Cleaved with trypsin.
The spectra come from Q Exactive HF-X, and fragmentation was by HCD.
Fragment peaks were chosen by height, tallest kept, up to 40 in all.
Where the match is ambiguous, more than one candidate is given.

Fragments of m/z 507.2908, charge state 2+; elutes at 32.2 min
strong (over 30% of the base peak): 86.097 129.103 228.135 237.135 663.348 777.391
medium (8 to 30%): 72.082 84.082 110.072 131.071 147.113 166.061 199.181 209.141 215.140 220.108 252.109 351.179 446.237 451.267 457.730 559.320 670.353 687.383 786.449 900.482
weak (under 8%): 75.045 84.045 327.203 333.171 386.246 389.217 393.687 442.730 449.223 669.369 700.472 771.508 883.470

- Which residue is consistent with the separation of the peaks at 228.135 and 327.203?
  Difference 99.068, in line with valine (V) (residue mass 99.068).

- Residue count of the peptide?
  9 residues long.

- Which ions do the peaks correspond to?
  147.11 (y1 +K), 389.22 (y3 +NQ), 446.24 (y4 +G), 559.32 (y5 +I), 687.38 (y6 +Q), 786.45 (y7 +V), 228.14 (b2 +IN), 327.20 (b3 +V), 129.10 (y1-18), 670.35 (y6-17), 883.47 (y8-17), 72.08 (V immonium), 84.05 (Q-17 immonium), 84.08 (K-17 immonium), 86.10 (L/I immonium)

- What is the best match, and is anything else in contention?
    INVQIGNQK 0.99